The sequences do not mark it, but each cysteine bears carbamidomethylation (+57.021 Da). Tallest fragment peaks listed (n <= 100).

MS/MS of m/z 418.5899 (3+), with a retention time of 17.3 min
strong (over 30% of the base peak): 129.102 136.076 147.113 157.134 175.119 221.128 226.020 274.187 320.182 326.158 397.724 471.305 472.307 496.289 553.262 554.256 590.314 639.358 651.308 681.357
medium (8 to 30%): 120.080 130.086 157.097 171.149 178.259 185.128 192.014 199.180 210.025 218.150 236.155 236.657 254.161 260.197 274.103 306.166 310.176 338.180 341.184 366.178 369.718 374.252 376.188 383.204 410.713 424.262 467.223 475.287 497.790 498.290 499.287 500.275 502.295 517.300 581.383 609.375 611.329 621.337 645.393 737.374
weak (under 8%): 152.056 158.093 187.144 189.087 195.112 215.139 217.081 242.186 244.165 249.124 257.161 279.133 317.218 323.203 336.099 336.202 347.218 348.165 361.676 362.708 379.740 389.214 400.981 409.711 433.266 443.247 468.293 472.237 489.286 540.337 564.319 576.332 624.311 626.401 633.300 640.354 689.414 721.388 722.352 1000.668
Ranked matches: {"RPEILKQEIK": 0.99}
Molecular formula: C56H100N16O16 | Intensity explained: 21% | Bond coverage: 8 of 9 | Protein: AP-2 complex subunit beta (Ap2b1, Q9DBG3) | Neutral mass: 1252.748 Da | Order not fixed by the main ion series: R1-P2
Peaks accounted for: 129.102 -> y1-H2O; 130.086 -> y1-NH3; 147.113 -> y1; 242.186 -> y2-H2O; 254.161 -> b2; 260.197 -> y2; 323.203 -> y5++; 366.178 -> b3-NH3; 379.740 -> y6++; 383.204 -> b3; 424.262 -> b7-H2O++; 433.266 -> b7++; 468.293 -> a4; 496.289 -> b4; 497.790 -> b8++; 498.290 -> b8++ 13C; 499.287 -> y4-H2O; 500.275 -> y4-NH3; 517.300 -> y4; 609.375 -> b5; 645.393 -> y5

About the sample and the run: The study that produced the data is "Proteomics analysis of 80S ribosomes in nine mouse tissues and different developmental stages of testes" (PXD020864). Organism: Mus musculus. The study profiles the protein composition of 80S monosomes purified from nine adult mouse tissues to look for tissue-specific ribosome heterogeneity. It also profiles testes at 1, 2, 3 and 4 weeks after birth to follow ribosome composition during testis development. The sample: material: liver; time: adult; extract: 80S ribosome (monosome) proteins. The protein sample was treated with trypsin for digestion. The peptide ions were fragmented by HCD; the mass spectrometer was Orbitrap Fusion Lumos.